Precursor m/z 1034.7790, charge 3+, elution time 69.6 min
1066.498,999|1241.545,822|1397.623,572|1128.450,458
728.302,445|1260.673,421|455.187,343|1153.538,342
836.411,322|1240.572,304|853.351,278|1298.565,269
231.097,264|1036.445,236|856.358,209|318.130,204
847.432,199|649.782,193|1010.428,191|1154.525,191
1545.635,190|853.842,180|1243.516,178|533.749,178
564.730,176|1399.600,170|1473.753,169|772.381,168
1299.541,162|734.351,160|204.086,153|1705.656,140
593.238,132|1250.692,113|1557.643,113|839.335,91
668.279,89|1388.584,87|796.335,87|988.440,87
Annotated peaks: y2 (231.097); y3 (318.130); y4 (455.187); y6 (728.302); y7 (856.358); y9 (1066.498); y9(2+) (533.749); y10 (1153.538); y11 (1240.572); y15(2+) (853.351); b6 (668.279); b10 (1128.450); b10(2+) (564.730); b11 (1241.545); b12 (1298.565); b12(2+) (649.782); b13 (1397.623); b14 (1557.643); y7-NH3 (839.335)
Peptide call: GWDAHTTC[Carbamidomethyl]QALGVC[Carbamidomethyl]GTM[Oxidation]SSPLQC[Carbamidomethyl]IHSPD 99%
Theoretical neutral mass: 3101.3100 Da; Precursor mass error: +1.7 ppm; Measured neutral mass: 3101.315 Da; Order not shown by the fragments: G1-T6, T7-A10, G15-M17, P20-L21, C23-I24, P27-D28

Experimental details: This one is from Homo sapiens. Global proteomics of tracheal aspirate and plasma from intubated extremely premature infants with lung injury, to find the composition and origin of lung fluid proteins and candidate biomarkers of later respiratory outcome. This deposit contains tracheal aspirate and plasma runs from different infants. Conditions of this sample: material: tracheal aspirate; clinical group: intubated premature infant with lung injury. Digestion enzyme: trypsin. Instrument and fragmentation method: Q Exactive, HCD.